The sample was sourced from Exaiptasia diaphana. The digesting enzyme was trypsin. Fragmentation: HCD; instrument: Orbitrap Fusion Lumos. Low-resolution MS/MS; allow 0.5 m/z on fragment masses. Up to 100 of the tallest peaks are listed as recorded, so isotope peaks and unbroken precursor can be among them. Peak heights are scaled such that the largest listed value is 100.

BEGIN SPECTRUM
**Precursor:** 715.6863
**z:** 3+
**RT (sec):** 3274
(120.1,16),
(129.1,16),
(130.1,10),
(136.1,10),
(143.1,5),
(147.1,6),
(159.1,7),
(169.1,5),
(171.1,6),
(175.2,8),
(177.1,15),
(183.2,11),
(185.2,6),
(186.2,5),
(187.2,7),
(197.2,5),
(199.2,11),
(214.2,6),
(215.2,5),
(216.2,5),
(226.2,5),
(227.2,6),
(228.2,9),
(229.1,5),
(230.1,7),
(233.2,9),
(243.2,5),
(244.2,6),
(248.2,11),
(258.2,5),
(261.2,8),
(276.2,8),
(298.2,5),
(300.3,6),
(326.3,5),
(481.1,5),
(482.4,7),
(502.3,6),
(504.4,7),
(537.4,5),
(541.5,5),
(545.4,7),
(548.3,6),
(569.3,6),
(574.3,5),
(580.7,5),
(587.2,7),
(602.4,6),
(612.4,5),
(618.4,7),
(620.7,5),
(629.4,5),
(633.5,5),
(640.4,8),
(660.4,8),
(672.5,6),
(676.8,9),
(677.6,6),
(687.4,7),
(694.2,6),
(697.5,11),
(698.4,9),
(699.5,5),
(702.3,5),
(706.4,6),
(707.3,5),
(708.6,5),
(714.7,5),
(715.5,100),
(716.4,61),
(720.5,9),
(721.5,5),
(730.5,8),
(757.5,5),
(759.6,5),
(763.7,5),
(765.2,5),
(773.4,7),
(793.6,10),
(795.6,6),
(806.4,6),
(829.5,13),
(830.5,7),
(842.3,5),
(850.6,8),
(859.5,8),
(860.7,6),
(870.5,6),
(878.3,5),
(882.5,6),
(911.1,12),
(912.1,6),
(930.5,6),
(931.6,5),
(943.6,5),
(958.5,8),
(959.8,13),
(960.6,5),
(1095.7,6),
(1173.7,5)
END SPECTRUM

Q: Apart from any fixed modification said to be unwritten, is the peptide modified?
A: Yes, the following: carbamidomethylation on C9.

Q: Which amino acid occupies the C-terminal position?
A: Arginine, R.

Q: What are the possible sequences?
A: {"INPYMSSPC(cam)HVELILSER": 0.99}

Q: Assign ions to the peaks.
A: 175.2 -> y1; 504.4 -> y4; 730.5 -> y6; 859.5 -> y7; 958.5 -> y8; 1095.7 -> y9; 548.3 -> y9 2+; 720.5 -> y12 2+; 481.1 -> y12 3+; 829.5 -> y14 2+; 911.1 -> y15 2+; 959.8 -> y16 2+; 228.2 -> b2; 706.4 -> b6; 708.6 -> b12 2+; 765.2 -> b13 2+; 878.3 -> b15 2+; 136.1 -> imm(Y)

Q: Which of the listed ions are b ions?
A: b2, b6, b12, b13 and b15.